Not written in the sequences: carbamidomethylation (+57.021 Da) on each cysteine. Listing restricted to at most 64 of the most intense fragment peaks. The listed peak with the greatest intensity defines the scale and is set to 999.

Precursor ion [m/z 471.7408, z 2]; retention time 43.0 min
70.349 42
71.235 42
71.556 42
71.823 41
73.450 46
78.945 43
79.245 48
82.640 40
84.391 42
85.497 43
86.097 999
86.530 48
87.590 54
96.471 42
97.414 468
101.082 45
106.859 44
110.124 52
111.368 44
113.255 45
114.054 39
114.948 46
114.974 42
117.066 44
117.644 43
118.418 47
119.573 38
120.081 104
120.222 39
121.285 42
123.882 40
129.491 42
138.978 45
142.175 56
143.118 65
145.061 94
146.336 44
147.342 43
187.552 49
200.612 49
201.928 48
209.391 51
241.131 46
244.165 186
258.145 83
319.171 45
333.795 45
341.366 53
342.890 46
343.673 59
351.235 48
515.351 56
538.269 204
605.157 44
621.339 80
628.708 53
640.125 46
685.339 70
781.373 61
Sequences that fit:
- SGLFFM[+15.9949]PK (confidence 0.98)
Mods: oxidation on M6 | Calculated mass: 941.4681 Da | Error: -1.1 ppm | Matched intensity: 40% | Protein match: DUF1264 domain-containing protein (LOC100306351, I1LN49) | Observed mass: 941.467 Da | Order not fixed by the main ion series: S1-G2, F5-M6, P7-K8
Fragment assignments: y2+ = 244.165, y4+ = 538.269, y5+ = 685.339, b2+ = 145.061, b3+ = 258.145, y5-CH4SO+ = 621.339, a2+ = 117.066, immonium L/I = 86.097, immonium F = 120.081

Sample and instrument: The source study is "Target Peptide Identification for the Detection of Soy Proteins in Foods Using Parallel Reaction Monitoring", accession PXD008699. This one is from Glycine max. Proteins were cut into peptides with trypsin. Fragmentation: HCD; instrument: Q Exactive.